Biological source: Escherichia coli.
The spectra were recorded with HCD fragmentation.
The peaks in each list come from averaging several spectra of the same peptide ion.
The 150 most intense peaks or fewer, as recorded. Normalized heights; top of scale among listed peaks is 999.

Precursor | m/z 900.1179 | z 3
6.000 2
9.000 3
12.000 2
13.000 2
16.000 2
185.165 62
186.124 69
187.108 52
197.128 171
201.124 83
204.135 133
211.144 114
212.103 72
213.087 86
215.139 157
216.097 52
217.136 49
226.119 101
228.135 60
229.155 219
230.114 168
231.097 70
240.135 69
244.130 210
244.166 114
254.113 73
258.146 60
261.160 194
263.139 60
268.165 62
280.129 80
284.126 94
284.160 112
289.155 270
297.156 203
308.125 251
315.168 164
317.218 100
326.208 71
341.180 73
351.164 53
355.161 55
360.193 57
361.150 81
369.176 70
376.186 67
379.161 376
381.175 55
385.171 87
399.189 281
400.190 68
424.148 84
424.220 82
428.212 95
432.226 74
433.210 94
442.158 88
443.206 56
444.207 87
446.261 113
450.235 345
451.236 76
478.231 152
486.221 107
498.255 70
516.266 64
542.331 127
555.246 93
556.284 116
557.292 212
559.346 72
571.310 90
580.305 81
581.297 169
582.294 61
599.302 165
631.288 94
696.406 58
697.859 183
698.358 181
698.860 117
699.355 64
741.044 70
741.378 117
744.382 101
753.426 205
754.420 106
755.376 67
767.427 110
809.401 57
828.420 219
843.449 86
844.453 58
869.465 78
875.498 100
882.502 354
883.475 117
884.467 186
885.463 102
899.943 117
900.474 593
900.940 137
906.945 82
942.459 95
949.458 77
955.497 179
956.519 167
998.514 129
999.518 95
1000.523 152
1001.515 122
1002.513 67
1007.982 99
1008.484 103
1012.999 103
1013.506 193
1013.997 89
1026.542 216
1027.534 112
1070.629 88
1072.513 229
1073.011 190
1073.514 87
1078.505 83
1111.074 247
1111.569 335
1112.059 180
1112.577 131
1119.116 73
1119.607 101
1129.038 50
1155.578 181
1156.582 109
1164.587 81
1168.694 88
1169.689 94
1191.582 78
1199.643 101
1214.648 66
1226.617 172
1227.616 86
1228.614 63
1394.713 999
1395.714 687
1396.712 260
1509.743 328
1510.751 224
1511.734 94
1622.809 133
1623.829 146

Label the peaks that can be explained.
y2-H2O 186.124, y2-NH3 187.108, y2 204.135, internal VSG-H2O 226.119, b3-H2O 240.135, internal VSG 244.130, b3 258.146, internal DPA 284.126, internal PVS 284.160, b4-H2O 297.156, internal SGY 308.125, b4 315.168, y3 317.218, internal DPAA 355.161, internal YPV 360.193, internal PAAE 369.176, internal PVSD 399.189, internal PVSD 13C 400.190, y4 446.261, a5 450.235, a5 13C 451.236, b5 478.231, internal PVSDS 486.221, y5-NH3 542.331, y5 559.346, internal PVSDSL 599.302, y6 696.406, y14(2+) 697.859, y14(2+) 13C 698.358, y14(2+) 13C2 698.860, y14(2+) 13C3 699.355, y7 753.426, y7 13C 754.420, y15(2+) 755.376, y8 884.467, y8 13C 885.463, y9 955.497, y20(2+) 1012.999, y20(2+) 13C 1013.506, y20(2+) 13C2 1013.997, y10 1026.542, y10 13C 1027.534, y22(2+) 1111.074, y22(2+) 13C 1111.569, y22(2+) 13C2 1112.059, y22(2+) 13C3 1112.577, y11 1155.578, y11 13C 1156.582, b24(2+) 1191.582, y12 1226.617, y12 13C 1227.616, y12 13C2 1228.614, y14 1394.713, y14 13C 1395.714, y14 13C2 1396.712, y15 1509.743, y15 13C 1510.751, y15 13C2 1511.734, y16 1622.809, y16 13C 1623.829

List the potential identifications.
AVSGYPVSDSLLDPAAEAAMGHIELGK 99%